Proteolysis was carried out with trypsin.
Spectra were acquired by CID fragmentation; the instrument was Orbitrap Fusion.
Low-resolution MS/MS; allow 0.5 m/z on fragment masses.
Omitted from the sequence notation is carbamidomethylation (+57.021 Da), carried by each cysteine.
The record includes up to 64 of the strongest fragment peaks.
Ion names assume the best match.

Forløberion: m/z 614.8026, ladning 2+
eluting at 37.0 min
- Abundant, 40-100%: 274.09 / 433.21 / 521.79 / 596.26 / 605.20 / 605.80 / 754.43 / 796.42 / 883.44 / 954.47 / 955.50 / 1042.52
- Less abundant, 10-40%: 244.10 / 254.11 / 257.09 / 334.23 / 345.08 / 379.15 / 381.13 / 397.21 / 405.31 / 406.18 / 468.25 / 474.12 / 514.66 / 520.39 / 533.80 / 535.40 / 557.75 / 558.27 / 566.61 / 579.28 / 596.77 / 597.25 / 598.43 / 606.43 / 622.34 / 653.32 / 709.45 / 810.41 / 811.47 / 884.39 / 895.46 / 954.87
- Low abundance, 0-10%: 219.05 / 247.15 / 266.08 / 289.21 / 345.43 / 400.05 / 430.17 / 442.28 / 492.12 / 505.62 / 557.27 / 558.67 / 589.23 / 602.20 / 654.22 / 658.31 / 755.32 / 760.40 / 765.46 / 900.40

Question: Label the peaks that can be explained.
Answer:
605.80,parent-H2O(2+)
796.42,y8
1042.52,y10
521.79,y10(2+)
433.21,b4
895.46,y9
334.23,b3
709.45,y7
535.40,y5
622.34,y6
406.18,y4
520.39,b5
405.31,a4

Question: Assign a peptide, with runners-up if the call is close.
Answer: SVFVSSSESATK, 99%

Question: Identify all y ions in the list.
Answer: y4, y5, y6, y7, y8, y9 and y10.

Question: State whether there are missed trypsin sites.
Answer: Missed sites: 0.

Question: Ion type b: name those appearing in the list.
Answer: b3, b4 and b5.

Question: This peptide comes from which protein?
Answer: inorganic diphosphatase (AB1Y20_002142, A0AB34JAU1), residues 279 to 290.